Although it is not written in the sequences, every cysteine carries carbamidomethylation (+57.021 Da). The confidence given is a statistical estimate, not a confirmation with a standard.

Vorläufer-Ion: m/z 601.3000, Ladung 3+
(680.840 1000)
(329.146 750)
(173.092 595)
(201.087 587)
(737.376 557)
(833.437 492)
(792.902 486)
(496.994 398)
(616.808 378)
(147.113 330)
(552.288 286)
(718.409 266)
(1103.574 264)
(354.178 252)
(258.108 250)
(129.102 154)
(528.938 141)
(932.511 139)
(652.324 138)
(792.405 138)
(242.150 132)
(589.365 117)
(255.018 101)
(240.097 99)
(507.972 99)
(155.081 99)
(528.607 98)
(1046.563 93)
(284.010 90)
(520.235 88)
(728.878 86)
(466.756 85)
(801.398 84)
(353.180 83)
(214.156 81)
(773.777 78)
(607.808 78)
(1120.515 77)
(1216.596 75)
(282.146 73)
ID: AEQLGAEGNVDESQ(deam)KIL (prob. 99%)
Molecular formula: C75H124N20O31
Calculated monoisotopic mass: 1800.8741 Da
Precursor mass error: +2.2 ppm
Share of listed intensity explained: 70%
From protein: Putative RNA-binding protein Luc7-like 1 (LUC7L, Q9NQ29)
Taxon: Homo sapiens
Neutral mass: 1800.878 Da
Stretches of unproven order: A1-E2, S13-L17
Marked peaks: 173.092 [a2+], 201.087 [b2+], 329.146 [b3+], 466.756 [y8++], 552.288 [y10++], 589.365 [y5+], 607.808 [y11-H2O++], 616.808 [y11++], 652.324 [y12++], 680.840 [y13++], 718.409 [y6+], 728.878 [y14-NH3++], 737.376 [y14++], 792.405 [y15-H2O++], 792.902 [y15-NH3++], 801.398 [y15++], 833.437 [y7+], 932.511 [y8+], 1046.563 [y9+], 1103.574 [y10+]

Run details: The sample was prepared from Homo sapiens. Ions fragmented via HCD.